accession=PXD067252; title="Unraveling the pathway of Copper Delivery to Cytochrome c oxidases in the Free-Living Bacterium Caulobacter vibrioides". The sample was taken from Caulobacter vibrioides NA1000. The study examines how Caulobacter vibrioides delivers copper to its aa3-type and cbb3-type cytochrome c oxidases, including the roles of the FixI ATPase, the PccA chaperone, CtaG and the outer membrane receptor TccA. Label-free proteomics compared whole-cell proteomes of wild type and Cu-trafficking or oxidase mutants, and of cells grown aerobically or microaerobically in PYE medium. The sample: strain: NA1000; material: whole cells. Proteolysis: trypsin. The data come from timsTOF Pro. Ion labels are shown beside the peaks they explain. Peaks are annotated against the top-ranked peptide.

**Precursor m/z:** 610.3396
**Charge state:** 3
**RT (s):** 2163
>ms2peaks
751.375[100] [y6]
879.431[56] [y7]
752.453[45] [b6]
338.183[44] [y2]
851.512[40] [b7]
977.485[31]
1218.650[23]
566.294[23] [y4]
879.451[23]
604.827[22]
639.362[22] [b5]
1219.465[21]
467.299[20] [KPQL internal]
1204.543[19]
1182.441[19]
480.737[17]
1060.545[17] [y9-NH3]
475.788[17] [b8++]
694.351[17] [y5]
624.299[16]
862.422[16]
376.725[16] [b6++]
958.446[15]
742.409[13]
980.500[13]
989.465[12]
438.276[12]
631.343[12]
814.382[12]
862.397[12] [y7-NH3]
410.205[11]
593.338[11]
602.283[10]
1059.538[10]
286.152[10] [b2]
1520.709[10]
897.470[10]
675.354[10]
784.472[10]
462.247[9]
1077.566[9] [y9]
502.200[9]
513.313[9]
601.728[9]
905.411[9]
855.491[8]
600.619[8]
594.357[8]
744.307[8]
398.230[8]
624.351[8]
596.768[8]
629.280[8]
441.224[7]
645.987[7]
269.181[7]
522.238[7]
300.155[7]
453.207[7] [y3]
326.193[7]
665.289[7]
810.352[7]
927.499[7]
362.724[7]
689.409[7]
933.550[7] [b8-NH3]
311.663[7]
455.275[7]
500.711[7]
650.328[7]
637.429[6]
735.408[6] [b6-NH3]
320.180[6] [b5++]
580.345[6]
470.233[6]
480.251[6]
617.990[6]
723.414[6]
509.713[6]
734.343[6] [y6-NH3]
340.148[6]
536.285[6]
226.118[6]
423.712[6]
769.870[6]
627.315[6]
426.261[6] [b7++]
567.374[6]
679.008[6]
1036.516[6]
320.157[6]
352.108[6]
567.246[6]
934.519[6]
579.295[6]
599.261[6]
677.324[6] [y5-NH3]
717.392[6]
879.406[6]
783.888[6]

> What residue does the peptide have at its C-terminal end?
R = arginine.

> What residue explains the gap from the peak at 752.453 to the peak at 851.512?
A residue mass of 99.068, that of valine (V), matches the observed gap of 99.059.

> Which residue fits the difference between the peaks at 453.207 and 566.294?
Here the gap is 113.087, a match for leucine or isoleucine (L/I) with its residue mass of 113.084.

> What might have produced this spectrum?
{"WVKPQLVVQGQLDYR": "99%"}